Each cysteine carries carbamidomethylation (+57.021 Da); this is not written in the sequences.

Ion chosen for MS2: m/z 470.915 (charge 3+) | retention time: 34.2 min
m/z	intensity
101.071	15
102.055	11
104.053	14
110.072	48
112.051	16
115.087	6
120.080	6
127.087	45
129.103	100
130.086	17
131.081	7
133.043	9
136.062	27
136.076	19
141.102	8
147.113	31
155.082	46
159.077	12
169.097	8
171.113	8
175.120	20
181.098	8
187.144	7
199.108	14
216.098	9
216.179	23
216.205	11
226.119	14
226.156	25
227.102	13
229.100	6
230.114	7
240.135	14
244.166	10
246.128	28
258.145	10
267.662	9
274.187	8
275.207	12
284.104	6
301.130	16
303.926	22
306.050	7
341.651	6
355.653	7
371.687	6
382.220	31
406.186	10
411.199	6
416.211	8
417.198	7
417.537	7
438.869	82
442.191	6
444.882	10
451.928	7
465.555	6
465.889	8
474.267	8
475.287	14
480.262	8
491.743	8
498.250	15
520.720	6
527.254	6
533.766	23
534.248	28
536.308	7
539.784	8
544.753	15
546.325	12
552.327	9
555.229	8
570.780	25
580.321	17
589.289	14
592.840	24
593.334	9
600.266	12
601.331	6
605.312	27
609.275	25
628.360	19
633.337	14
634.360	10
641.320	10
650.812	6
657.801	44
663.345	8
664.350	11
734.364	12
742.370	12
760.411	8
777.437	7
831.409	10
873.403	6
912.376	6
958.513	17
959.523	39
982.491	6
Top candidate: RGPAPTPTVQACR
Confidence: fairly high
Formula: C58H99N21O18S; Calculated mass: 1409.7198 Da; Cleavages seen: 7 of 12; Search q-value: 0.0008; Protein: Dapper homolog 3 (Dact3, Q0PHV7); Location: 440-452; Protein's organism: Mus musculus; Measured neutral mass: 1409.723 Da; Residues the ladder does not order: R1-A4, T8-V9, A11-C12
Fragment annotation: 101.071 Imm-Q; 133.043 Imm-C(cam); 175.120 y1; 240.135 b5 2+; 382.220 b4; 406.186 y3; 416.211 y7 2+; 534.248 y4; 552.327 a6; 580.321 b6; 734.364 y6; 760.411 b8-H2O; 831.409 y7

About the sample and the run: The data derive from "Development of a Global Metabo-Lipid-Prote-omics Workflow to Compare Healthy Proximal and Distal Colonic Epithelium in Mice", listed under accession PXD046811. Sample source (organism): Mus musculus. Sample details: genotype: wild type; health: healthy. Peptides were generated by digestion with trypsin. Recorded with HCD fragmentation (instrument: Q Exactive HF-X).